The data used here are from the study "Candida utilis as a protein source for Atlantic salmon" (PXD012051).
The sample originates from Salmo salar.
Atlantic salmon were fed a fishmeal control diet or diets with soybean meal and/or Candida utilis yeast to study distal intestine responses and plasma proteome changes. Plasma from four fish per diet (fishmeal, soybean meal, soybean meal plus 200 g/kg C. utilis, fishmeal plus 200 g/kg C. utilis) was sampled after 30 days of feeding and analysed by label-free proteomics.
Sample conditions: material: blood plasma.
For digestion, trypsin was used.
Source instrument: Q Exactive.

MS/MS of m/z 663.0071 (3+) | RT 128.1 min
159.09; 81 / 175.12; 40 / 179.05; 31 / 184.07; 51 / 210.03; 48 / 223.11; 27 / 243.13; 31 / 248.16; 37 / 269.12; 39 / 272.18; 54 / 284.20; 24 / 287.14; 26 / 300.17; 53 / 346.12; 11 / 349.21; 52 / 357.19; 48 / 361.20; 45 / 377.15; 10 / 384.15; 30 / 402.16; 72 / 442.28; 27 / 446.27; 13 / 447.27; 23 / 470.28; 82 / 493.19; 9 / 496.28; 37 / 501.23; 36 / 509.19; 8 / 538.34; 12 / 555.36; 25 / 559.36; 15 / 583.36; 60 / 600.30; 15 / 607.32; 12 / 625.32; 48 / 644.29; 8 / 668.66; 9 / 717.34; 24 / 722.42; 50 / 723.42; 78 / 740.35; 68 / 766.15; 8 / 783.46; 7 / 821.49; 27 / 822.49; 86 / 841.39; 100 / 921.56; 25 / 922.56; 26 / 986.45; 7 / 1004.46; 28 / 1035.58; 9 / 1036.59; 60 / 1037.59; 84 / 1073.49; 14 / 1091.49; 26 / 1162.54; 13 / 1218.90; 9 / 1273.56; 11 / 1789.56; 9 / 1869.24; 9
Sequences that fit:
* LGIWIIEASYTDEFTTK 99%
Mods: none; Mass error: +0.4 ppm; Share of listed intensity explained: 41%; Bond coverage: 12 of 16; From protein: Complement C5 isoform X1 (c5, A0A1S3PRG9); Organism: Salmo salar; Order not shown by the fragments: L1-I3, I6-E7, T16-K17
Peak labels:
ion	m/z
imm(W)	159.09
y2	248.16
b3	284.20
int TDE	346.12
y3	349.21
int GIW	357.19
a4	442.28
b4	470.28
int TDEF	493.19
y4	496.28
int YTDE	509.19
a5	555.36
b5	583.36
y5-H2O	607.32
y5	625.32
y6	740.35
y7	841.39
y8-H2O	986.45
y8	1004.46
y9-H2O	1073.49
y9	1091.49
y10	1162.54
y11-H2O	1273.56